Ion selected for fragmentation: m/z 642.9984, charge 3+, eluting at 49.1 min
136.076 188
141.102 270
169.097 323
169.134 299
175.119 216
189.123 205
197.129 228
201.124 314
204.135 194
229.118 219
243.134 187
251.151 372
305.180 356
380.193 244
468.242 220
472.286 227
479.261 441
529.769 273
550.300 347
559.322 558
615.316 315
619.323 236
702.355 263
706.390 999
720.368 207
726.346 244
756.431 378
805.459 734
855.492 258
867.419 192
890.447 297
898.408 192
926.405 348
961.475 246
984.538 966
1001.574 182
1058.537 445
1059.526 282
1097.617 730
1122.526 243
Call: (+57.02)-ATGNTHTWPVVFSSPIR
Conf.: speculative
Not ruled out: ATGNTH(+57.02)TWPVVFSSPIR (speculative)
Precursor neutral mass: 1925.973 Da
What each peak is (top candidate): 175.119 [y1] | 472.286 [y4] | 559.322 [y5] | 706.390 [y6] | 805.459 [y7] | 1001.574 [y9] | 926.405 [b8] | 1122.526 [b10] | 984.538 [y9-NH3]

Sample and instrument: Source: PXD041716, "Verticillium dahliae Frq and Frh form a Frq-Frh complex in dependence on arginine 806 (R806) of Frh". The sample was sourced from Verticillium dahliae JR2. Cleaved with trypsin. Fragment spectra were generated by HCD and measured on Q Exactive HF.